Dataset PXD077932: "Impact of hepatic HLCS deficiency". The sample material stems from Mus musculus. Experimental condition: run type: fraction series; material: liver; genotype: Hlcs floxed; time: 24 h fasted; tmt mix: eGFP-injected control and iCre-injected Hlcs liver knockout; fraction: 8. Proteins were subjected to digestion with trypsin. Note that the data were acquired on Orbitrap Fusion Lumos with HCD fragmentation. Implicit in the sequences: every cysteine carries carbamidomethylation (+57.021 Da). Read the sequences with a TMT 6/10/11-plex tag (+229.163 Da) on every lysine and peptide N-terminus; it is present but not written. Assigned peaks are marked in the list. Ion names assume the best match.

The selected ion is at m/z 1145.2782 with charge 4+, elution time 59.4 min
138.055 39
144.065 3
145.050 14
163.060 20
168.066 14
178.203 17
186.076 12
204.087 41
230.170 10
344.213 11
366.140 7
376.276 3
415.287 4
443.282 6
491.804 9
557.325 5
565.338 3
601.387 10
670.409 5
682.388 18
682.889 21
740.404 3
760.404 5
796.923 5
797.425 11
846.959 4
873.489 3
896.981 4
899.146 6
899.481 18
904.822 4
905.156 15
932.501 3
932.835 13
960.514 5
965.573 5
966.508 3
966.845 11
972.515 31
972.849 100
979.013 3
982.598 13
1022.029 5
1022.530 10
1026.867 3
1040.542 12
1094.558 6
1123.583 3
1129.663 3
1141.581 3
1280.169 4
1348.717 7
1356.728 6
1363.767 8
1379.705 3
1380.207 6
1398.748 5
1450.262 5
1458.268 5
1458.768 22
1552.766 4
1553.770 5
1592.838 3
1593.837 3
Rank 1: no reliable match
Neutral mass: 4577.084 Da